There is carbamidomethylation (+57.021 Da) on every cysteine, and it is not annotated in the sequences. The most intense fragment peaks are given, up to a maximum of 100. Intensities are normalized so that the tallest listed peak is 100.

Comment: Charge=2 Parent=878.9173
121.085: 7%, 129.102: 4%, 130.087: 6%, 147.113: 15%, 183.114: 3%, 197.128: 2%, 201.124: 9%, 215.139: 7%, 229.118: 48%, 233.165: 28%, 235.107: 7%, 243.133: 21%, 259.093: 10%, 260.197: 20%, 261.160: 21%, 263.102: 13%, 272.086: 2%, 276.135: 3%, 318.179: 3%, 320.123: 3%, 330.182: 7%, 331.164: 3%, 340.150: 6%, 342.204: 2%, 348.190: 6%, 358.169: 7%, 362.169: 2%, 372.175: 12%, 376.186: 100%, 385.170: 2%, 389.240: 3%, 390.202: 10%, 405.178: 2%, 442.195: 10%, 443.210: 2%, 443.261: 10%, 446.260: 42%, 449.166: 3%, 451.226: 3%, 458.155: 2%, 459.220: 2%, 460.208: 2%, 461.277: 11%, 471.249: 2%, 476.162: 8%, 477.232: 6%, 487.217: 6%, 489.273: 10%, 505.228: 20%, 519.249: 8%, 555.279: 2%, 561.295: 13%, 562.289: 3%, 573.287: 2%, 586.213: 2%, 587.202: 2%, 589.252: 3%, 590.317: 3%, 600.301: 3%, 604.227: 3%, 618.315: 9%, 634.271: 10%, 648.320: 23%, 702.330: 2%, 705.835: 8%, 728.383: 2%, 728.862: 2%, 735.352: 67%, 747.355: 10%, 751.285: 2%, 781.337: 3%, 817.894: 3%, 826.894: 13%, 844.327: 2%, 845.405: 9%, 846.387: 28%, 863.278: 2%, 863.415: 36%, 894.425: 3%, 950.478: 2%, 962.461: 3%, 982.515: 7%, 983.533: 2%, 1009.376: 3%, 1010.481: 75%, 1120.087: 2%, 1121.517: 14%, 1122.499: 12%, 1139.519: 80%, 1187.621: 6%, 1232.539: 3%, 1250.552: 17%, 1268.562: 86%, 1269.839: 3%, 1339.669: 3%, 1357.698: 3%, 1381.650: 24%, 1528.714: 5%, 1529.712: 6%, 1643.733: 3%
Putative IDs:
1) LDFLEEFQSSDGEIK | 0.99
Elemental formula: C78H117N17O29
Precursor mass error: -0.2 ppm
Backbone bonds with an ion: 13 of 14
From protein: DNA replication licensing factor MCM6 (MCM6, Q14566)
Protein positions: 31-45
Precursor neutral mass: 1755.820 Da
Order taken from the database: S10-D11
Ion assignments: 147.113 is y1; 260.197 is y2; 389.240 is y3; 446.260 is y4; 648.320 is y6; 735.352 is y7; 863.415 is y8; 1010.481 is y9; 1139.519 is y10; 1268.562 is y11; 1381.650 is y12; 1528.714 is y13; 1643.733 is y14; 229.118 is b2; 376.186 is b3; 489.273 is b4; 618.315 is b5; 747.355 is b6; 894.425 is b7; 129.102 is y1-H2O; 130.087 is y1-NH3; 845.405 is y8-H2O; 846.387 is y8-NH3; 1121.517 is y10-H2O; 1122.499 is y10-NH3; 1250.552 is y11-H2O; 600.301 is b5-H2O; 201.124 is a2; 348.190 is a3; 461.277 is a4; 590.317 is a5; 215.139 is internal LE-CO; 233.165 is internal FL-CO; 235.107 is internal DF-CO; 243.133 is internal LE; 259.093 is internal EE; 261.160 is internal FL; 263.102 is internal DF; 276.135 is internal FQ; 372.175 is internal LEE; 390.202 is internal FLE; 405.178 is internal EFQ; 505.228 is internal DFLE; 1529.712 is y13 iso1

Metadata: This one is from Homo sapiens. Sample conditions: run type: fraction series; strain: Hep3B; material: cells; health: hepatocellular carcinoma; method: Q Exactive, data-dependent LC-MS/MS; fraction: fraction 2. These are HCD spectra.